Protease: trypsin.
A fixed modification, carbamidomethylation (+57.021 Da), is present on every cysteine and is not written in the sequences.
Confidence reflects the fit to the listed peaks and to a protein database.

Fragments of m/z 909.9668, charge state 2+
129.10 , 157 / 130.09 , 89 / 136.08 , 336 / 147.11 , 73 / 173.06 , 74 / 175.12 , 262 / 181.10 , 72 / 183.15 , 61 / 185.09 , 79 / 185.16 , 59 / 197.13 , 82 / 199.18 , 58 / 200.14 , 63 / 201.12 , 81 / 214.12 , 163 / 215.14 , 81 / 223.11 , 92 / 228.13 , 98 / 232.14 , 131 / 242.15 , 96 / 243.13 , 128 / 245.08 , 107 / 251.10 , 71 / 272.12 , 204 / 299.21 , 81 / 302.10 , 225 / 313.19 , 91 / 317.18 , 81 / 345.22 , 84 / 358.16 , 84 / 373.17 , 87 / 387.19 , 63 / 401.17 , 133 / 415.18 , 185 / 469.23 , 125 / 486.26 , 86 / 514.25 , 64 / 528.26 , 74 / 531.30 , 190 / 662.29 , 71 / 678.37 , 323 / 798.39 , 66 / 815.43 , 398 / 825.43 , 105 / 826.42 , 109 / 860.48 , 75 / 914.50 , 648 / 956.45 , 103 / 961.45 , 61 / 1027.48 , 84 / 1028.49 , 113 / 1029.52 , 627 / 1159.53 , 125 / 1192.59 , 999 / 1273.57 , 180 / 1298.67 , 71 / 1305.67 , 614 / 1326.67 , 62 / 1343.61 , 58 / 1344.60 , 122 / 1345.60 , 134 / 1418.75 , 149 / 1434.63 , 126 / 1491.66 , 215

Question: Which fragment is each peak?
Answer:
175.12: y1
232.14: y2
345.22: y3
531.30: y4
678.37: y5
815.43: y6
914.50: y7
1029.52: y8
1192.59: y9
1305.67: y10
1418.75: y11
272.12: b3
401.17: b4
514.25: b5
129.10: a2
373.17: a4
486.26: a5
173.06: int(GD)
215.14: int(EL-CO)
243.13: int(EL)
245.08: int(DE)
302.10: int(GDE)
358.16: int(DEL)
415.18: int(GDEL)
136.08: imm(Y)

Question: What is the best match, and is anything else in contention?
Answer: {"VGDELLYDVHFWIGR": "90%"}

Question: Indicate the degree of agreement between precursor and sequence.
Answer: The error is +4.9 ppm, given a calculated m/z of 909.9623.

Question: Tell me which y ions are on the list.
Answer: y1, y2, y3, y4, y5, y6, y7, y8, y9, y10 and y11.